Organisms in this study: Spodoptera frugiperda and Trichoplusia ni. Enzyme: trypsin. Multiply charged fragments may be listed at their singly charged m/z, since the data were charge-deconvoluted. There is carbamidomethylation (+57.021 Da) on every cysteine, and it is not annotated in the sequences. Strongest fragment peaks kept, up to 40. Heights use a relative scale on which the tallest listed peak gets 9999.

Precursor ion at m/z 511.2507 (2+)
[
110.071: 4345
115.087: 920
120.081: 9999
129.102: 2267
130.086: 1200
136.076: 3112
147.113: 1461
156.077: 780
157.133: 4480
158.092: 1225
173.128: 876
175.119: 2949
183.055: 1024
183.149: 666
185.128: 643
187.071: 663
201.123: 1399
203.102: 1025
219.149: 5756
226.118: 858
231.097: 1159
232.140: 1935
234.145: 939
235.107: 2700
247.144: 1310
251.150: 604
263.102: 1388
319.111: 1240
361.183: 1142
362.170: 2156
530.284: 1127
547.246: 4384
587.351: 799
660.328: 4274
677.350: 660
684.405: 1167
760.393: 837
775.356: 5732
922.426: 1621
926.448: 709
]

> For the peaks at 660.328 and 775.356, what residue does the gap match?
The difference is 115.028, which corresponds to aspartate (D), residue mass 115.027.

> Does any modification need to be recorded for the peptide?
No modifications to list.

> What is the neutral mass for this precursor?
1020.487 Da, obtained as 2 × (m/z − 1.00728).

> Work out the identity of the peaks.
{"175.119": "y1 +R", "232.140": "y2 +G", "361.183": "y3 +E", "547.246": "y5 +GE", "660.328": "y6 +I", "775.356": "y7 +D", "922.426": "y8 +F", "247.144": "b2 +VF", "362.170": "b3 +D", "158.092": "y1-NH3", "219.149": "a2", "187.071": "internal GE", "235.107": "internal FD-CO", "263.102": "internal FD", "120.081": "imm. F"}

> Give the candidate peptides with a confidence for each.
1. VFDIGEEGR	99%

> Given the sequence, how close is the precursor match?
The mass error is -0.8 ppm, as the calculated m/z is 511.2511.

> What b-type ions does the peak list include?
b2 and b3.

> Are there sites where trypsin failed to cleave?
Zero.